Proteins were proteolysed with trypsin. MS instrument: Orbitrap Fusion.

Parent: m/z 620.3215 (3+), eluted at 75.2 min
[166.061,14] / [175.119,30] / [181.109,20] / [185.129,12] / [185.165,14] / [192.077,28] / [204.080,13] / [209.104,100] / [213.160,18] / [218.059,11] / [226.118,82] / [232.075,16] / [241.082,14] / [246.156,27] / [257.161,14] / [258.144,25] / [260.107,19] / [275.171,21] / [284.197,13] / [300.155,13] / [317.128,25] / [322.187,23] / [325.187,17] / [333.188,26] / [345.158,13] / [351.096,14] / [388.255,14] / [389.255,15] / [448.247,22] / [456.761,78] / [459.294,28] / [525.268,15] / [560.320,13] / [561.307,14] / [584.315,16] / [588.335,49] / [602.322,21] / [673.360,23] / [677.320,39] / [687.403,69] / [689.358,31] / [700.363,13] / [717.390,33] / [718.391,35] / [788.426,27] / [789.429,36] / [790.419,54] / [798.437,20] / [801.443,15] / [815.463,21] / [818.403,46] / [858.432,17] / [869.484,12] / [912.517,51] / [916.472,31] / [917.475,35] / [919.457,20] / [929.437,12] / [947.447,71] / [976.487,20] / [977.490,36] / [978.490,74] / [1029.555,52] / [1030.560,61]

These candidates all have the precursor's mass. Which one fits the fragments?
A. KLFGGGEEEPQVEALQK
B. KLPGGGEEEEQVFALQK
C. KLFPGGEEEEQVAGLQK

KLFGGGEEEPQVEALQK, listed as A. b and y ions with a match: 13 for A, 3 for B and 4 for C.

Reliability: 0.99
Annotated peaks: 275.17 = y2; 388.26 = y3; 459.29 = y4; 588.34 = y5; 687.40 = y6; 815.46 = y7; 912.52 = y8; 456.76 = y8^2+; 389.26 = b3; 560.32 = b6; 689.36 = b7; 818.40 = b8; 947.45 = b9; 257.16 = y2-H2O; 258.14 = y2-NH3; 798.44 = y7-NH3; 448.25 = y8-NH3^2+; 929.44 = b9-H2O; 919.46 = a9; 300.16 = internal VEA; 325.19 = internal PQV; 525.27 = internal PQVEA